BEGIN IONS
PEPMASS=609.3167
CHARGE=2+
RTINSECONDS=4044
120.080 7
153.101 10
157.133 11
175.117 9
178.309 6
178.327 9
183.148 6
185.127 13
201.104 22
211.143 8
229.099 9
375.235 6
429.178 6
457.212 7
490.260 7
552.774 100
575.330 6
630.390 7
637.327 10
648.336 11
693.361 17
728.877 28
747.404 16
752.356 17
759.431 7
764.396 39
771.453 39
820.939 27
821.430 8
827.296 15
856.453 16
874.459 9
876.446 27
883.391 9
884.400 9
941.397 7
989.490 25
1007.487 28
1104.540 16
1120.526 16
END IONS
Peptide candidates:
1) IPMEVAMDLAK - 0.99
Modified residues: none | Molecular formula: C53H92N12O16S2 | Monoisotopic mass: 1216.6196 Da | Mass error: -0.6 ppm | Cleavages seen: 5 of 10 | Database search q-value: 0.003 | Neutral mass: 1216.619 Da
Annotation:
y10(2+) 552.774
y9 1007.487
y8 876.446
y10 1104.540
y7 747.404
y6 648.336
b2 211.143
int. PMEV 457.212
a2 183.148

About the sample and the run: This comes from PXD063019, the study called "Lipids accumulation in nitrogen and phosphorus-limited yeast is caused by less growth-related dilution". Species listed for the study: Yarrowia lipolytica and Rhodotorula toruloides. Experimental condition: strain: IFO0880; material: cells; method: label-free data-dependent acquisition, Orbitrap Fusion Lumos. Protease for the digest: trypsin. Fragmentation mode: HCD.